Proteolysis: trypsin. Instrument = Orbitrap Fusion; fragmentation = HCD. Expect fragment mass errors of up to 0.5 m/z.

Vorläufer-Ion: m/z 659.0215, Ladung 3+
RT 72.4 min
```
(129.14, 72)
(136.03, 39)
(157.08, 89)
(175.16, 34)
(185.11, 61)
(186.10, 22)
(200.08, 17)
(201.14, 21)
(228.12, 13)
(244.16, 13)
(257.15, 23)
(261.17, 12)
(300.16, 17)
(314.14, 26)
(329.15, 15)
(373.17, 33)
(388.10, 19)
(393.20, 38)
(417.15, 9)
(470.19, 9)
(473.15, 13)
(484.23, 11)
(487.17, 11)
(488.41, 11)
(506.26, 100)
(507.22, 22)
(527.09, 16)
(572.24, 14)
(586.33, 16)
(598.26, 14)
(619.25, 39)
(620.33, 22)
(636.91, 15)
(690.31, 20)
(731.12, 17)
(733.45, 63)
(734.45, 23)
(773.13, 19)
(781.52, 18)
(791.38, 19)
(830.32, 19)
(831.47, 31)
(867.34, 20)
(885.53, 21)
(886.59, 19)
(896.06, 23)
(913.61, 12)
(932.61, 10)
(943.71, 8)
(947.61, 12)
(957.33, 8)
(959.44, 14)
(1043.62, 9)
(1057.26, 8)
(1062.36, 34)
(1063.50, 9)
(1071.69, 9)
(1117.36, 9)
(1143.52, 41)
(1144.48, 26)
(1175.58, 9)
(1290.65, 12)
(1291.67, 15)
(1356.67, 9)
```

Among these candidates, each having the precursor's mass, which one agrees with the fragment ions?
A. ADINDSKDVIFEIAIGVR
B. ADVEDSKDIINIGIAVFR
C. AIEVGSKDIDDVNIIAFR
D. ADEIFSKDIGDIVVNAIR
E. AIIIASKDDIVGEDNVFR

It's C: AIEVGSKDIDDVNIIAFR.

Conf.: 99%
Peaks accounted for: 175.16 (y(1)) | 393.20 (y(3)) | 506.26 (y(4)) | 619.25 (y(5)) | 733.45 (y(6)) | 947.61 (y(8)) | 1062.36 (y(9)) | 1175.58 (y(10)) | 1290.65 (y(11)) | 831.47 (y(15) 2+) | 896.06 (y(16) 2+) | 185.11 (b(2)) | 314.14 (b(3)) | 470.19 (b(5)) | 913.61 (b(9)) | 1143.52 (b(11)) | 572.24 (b(11) 2+) | 1356.67 (b(13)) | 636.91 (y(11)-H2O 2+) | 943.71 (y(17)-H2O 2+) | 157.08 (a(2) or y(1)-H2O) | 507.22 (y(4) M+1) | 734.45 (y(6) M+1) | 1063.50 (y(9) M+1) | 1144.48 (b(11) M+1)